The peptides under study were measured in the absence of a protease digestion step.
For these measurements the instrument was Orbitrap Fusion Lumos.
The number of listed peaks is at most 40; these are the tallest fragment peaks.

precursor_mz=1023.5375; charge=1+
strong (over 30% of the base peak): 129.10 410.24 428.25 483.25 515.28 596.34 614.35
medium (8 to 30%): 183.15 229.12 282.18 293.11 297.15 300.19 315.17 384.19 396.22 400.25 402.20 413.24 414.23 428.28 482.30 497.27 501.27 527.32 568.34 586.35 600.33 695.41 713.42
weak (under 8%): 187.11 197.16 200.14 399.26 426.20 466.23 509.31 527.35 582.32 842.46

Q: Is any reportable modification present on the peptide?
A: No, none to report.

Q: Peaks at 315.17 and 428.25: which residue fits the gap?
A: The spacing comes out at 113.08. That corresponds to leucine or isoleucine (L/I), residue mass 113.08.

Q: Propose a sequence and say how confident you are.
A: DAKLSVVEY
Chance of being right: 99%

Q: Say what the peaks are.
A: 187.11: int(SV), 200.14: int(AK), 229.12: int(VE), 282.18: int(LSV-H2O), 293.11: y2-H2O, 300.19: int(LSV), 315.17: b3, 399.26: int(LSVV), 400.25: a4, 410.24: b4-H2O, 428.25: b4, 428.28: int(KLSV), 497.27: b5-H2O, 515.28: b5, 586.35: a6, 596.34: b6-H2O, 614.35: b6, 695.41: b7-H2O, 713.42: b7, 842.46: b8

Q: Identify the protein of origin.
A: Cleavage and polyadenylation specificity factor subunit 1 (CPSF1, Q10570, Homo sapiens), residues 100 to 108.

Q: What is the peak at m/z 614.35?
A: m/z 614.35, ion b6, the first 6 residues (DAKLSV), charge 1+.